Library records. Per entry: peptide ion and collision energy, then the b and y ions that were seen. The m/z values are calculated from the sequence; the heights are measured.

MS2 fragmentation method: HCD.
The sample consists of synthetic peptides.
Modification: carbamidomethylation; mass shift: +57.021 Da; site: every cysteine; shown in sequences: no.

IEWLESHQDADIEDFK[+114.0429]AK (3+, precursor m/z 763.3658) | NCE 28
147.113:0.04 <y1>
218.150:0.08 <y2>
243.134:0.55 <b2>
429.213:0.18 <b3>
460.288:0.11 <y3>
542.297:0.03 <b4>
607.356:0.21 <y4>
662.794:0.13 <b11 2+>
722.383:0.31 <y5>
765.863:0.09 <y12 2+>
809.379:0.18 <y13 2+>
851.426:0.42 <y6>
873.900:0.26 <y14 2+>
930.442:0.39 <y15 2+>
964.510:0.14 <y7>
1023.489:1.00 <b8>
1079.537:0.19 <y8>
1088.003:0.22 <y17 2+>
1138.516:0.05 <b9>
1150.574:0.06 <y9>
1209.553:0.03 <b10>
1265.601:0.08 <y10>
1324.580:0.21 <b11>
1393.659:0.04 <y11>
1437.664:0.02 <b12>

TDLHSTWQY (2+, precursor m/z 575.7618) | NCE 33
182.081:1.00 <y1>
217.082:0.15 <b2>
310.140:0.10 <y2>
330.166:0.02 <b3>
421.196:0.22 <b7 2+>
467.225:0.41 <b4>
485.225:0.02 <b8 2+>
554.257:0.31 <b5>
655.305:0.44 <b6>
821.358:0.03 <y6>
841.384:0.25 <b7>

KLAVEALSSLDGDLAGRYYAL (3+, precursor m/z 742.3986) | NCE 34
132.102:0.16 <y1>
203.139:0.09 <y2>
242.186:0.03 <b2>
313.223:0.02 <b3>
412.292:0.04 <b4>
541.334:0.03 <b5>
612.372:0.07 <b6>
650.343:0.01 <b13 2+>
725.456:0.08 <b7>
742.388:1.00 <y6>
812.488:0.04 <b8>
813.425:0.17 <y7>
848.965:0.05 <b17 2+>
899.520:0.04 <b9>
926.509:0.06 <y8>
930.497:0.04 <b18 2+>
956.986:0.01 <y18 2+>
1012.028:0.02 <b19 2+>
1041.536:0.04 <y9>
1047.547:0.01 <b20 2+>
1098.558:0.03 <y10>
1127.631:0.01 <b11>
1213.585:0.03 <y11>
1299.679:0.03 <b13>

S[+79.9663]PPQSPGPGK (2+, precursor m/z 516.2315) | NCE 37
147.113:0.11 <y1>
204.134:0.06 <y2>
301.187:0.19 <y3>
358.208:0.15 <y4>
384.206:0.26 <y8 2+>
432.732:0.36 <y9 2+>
455.261:0.89 <y5>
542.293:0.41 <y6>
670.352:0.41 <y7>
767.405:1.00 <y8>

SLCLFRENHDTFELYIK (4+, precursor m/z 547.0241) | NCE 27
147.113:0.05 <y1>
201.123:0.11 <b2>
260.197:0.03 <y2>
361.154:0.01 <b3>
423.260:0.03 <y3>
536.344:0.04 <y4>
571.286:0.02 <y13 3+>
583.298:0.01 <y9 2+>
608.981:0.08 <y14 3+>
636.793:0.01 <b10 2+>
662.324:1.00 <y15 3+>
665.387:0.03 <y5>
687.317:0.02 <b11 2+>
700.019:0.10 <y16 3+>
812.455:0.04 <y6>
825.372:0.03 <b13 2+>
856.426:0.02 <y13 2+>
881.914:0.02 <b14 2+>
913.503:0.04 <y7>
1028.530:0.03 <y8>

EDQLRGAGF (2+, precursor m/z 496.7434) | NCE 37
166.086:1.00 <y1>
223.108:0.49 <y2>
245.077:0.05 <b2>
373.135:0.04 <b3>
507.267:0.35 <y5>
620.352:0.48 <y6>
642.321:0.05 <b5>
699.342:0.06 <b6>
748.410:0.34 <y7>
770.379:0.06 <b7>
827.401:0.09 <b8>
863.437:0.17 <y8>

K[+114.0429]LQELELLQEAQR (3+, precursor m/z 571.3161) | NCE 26
175.119:0.07 <y1>
303.178:0.07 <y2>
316.162:0.09 <y5 2+>
356.229:0.05 <b2>
363.711:0.03 <b5 2+>
372.704:0.14 <y6 2+>
374.215:0.22 <y3>
428.232:0.13 <b6 2+>
429.246:0.08 <y7 2+>
484.288:0.06 <b3>
484.774:0.19 <b7 2+>
493.767:0.01 <y8 2+>
503.257:0.47 <y4>
541.316:0.10 <b8 2+>
550.309:0.01 <y9 2+>
605.346:0.03 <b9 2+>
613.330:0.18 <b4>
631.316:1.00 <y5>
669.867:0.05 <b10 2+>
726.414:0.15 <b5>
744.400:0.37 <y6>
855.457:0.53 <b6>
857.484:0.15 <y7>
968.541:0.52 <b7>
986.527:0.05 <y8>
1081.625:0.11 <b8>
1209.684:0.01 <b9>

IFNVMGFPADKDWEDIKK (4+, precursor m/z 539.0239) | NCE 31
147.113:0.12 <y1>
261.160:0.09 <b2>
275.208:0.10 <y2>
375.203:0.15 <b3>
388.292:0.10 <y3>
448.898:0.39 <y11 3+>
474.271:0.10 <b4>
497.921:0.02 <y12 3+>
503.319:0.05 <y4>
531.285:0.06 <y8 2+>
588.798:0.08 <y9 2+>
605.312:0.02 <b5>
624.317:0.18 <y10 2+>
632.361:0.04 <y5>
662.333:0.12 <b6>
672.843:1.00 <y11 2+>
746.378:0.03 <y12 2+>
774.888:0.18 <y13 2+>
809.401:0.01 <b7>
818.441:0.09 <y6>
840.409:0.18 <y14 2+>
889.943:0.03 <y15 2+>
933.468:0.08 <y7>
946.964:0.01 <y16 2+>
1061.563:0.04 <y8>
1176.589:0.02 <y9>
1247.627:0.03 <y10>
1344.679:0.04 <y11>

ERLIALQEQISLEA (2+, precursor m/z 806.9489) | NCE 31
219.098:0.36 <y2>
332.182:0.18 <y3>
399.235:0.12 <b3>
412.753:0.14 <b7 2+>
419.214:0.14 <y4>
477.274:0.42 <b8 2+>
512.319:0.57 <b4>
532.298:0.14 <y5>
541.304:0.42 <b9 2+>
583.356:0.49 <b5>
597.846:0.20 <b10 2+>
641.362:0.32 <b11 2+>
696.440:0.85 <b6>
824.499:0.91 <b7>
953.541:0.64 <b8>
1081.600:1.00 <b9>
1194.684:0.74 <b10>
1281.716:0.50 <b11>
1394.800:0.39 <b12>

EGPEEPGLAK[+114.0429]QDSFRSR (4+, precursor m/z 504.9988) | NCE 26
326.680:0.05 <y5 2+>
379.863:0.03 <y8 3+>
384.193:0.02 <y6 2+>
403.543:0.12 <y9 3+>
441.237:0.03 <y10 3+>
448.223:0.08 <y7 2+>
460.244:0.03 <y11 3+>
492.595:1.00 <y12 3+>
535.609:0.03 <y13 3+>
542.209:0.01 <b5>
569.292:0.11 <y8 2+>
604.810:0.17 <y9 2+>
610.975:0.09 <y15 3+>
629.982:0.01 <y16 3+>
661.352:0.03 <y10 2+>
689.863:0.05 <y11 2+>
696.284:0.01 <b7>
738.389:0.06 <y12 2+>